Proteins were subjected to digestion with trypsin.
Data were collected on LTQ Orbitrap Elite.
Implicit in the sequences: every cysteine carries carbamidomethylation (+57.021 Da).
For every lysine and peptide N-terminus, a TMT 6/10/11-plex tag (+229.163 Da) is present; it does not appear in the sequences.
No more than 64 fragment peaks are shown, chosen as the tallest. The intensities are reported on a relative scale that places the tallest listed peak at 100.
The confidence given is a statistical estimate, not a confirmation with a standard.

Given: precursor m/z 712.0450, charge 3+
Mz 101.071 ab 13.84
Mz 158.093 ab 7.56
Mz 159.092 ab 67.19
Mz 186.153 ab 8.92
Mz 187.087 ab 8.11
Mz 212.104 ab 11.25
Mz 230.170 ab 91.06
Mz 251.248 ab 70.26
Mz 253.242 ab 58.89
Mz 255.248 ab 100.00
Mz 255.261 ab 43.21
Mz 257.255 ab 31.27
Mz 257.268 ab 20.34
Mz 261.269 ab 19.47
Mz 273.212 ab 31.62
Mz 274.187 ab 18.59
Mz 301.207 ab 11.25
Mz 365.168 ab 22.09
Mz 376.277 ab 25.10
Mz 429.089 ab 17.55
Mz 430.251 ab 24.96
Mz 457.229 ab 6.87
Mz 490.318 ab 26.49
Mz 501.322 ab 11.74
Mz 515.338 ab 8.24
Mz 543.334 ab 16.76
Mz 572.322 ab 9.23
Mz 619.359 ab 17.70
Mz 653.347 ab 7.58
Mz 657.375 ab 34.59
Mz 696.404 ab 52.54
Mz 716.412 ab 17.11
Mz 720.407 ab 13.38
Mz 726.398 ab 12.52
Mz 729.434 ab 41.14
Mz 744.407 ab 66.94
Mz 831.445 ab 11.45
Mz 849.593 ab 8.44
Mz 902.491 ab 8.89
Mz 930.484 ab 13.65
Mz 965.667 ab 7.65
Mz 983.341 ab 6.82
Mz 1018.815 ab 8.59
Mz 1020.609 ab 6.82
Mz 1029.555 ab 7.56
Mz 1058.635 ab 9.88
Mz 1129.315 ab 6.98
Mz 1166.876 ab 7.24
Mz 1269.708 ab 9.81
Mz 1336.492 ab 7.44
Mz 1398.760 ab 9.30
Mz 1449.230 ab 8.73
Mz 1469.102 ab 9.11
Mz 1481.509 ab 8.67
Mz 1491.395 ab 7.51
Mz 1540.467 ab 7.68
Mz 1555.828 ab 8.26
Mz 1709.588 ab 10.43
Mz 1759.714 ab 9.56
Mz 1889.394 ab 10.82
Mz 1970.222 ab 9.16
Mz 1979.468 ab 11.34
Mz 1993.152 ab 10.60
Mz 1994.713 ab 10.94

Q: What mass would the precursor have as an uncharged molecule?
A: Multiplying (m/z − 1.00728) by 3 gives a neutral mass of 2133.113 Da.

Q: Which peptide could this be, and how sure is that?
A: AEINSWVEQQTENK
Match confidence: 0.99

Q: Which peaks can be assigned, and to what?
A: [(376.277, "y1"), (490.318, "y2"), (619.359, "y3"), (720.407, "y4"), (301.207, "b1"), (430.251, "b2"), (543.334, "b3"), (657.375, "b4"), (744.407, "b5"), (930.484, "b6"), (1029.555, "b7"), (831.445, "y5-NH3"), (726.398, "b5-H2O"), (273.212, "a1"), (515.338, "a3"), (716.412, "a5"), (902.491, "a6"), (101.071, "Q immonium"), (159.092, "W immonium"), (230.170, "intact tag")]